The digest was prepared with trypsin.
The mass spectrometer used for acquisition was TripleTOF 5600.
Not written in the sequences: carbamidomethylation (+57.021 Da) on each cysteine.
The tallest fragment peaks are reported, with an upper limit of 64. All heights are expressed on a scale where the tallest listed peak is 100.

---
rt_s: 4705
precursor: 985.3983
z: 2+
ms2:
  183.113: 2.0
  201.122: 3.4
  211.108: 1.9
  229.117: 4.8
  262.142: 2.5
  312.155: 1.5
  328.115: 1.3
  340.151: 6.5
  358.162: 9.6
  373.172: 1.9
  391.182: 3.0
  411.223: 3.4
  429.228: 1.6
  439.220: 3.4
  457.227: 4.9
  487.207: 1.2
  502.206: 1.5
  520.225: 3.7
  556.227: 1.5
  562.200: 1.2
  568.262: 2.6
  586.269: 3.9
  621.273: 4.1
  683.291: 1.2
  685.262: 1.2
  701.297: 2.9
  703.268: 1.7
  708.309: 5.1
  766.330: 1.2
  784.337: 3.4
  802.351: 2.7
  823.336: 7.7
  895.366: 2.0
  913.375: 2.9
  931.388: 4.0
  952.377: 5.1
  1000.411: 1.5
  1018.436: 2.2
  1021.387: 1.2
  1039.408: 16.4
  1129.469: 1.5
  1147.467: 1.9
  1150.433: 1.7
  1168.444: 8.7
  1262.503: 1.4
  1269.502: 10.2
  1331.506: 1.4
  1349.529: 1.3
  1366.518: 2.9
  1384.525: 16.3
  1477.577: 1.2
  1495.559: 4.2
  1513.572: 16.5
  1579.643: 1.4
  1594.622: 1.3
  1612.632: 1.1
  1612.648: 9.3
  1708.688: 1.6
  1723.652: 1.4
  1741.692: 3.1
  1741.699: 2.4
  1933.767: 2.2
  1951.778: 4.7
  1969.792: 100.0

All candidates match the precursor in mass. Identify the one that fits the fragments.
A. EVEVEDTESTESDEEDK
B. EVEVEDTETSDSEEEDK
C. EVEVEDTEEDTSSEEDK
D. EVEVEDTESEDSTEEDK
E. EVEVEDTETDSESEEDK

D: EVEVEDTESEDSTEEDK.

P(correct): 99%
Assignments:
201.122 → a2
211.108 → b2-H2O
229.117 → b2
262.142 → y2
340.151 → b3-H2O
358.162 → b3
373.172 → y3-H2O
391.182 → y3
439.220 → b4-H2O
457.227 → b4
502.206 → y4-H2O
520.225 → y4
568.262 → b5-H2O
586.269 → b5
621.273 → y5
683.291 → b6-H2O
701.297 → b6
708.309 → y6
784.337 → b7-H2O
802.351 → b7
823.336 → y7
913.375 → b8-H2O
931.388 → b8
952.377 → y8
1000.411 → b9-H2O
1018.436 → b9
1021.387 → y9-H2O
1039.408 → y9
1129.469 → b10-H2O
1147.467 → b10
1150.433 → y10-H2O
1168.444 → y10
1262.503 → b11
1269.502 → y11
1331.506 → b12-H2O
1349.529 → b12
1366.518 → y12-H2O
1384.525 → y12
1495.559 → y13-H2O
1513.572 → y13
1579.643 → b14
1594.622 → y14-H2O
1612.632 → y14
1708.688 → b15
1723.652 → y15-H2O
1741.692 → y15
1969.792 → prec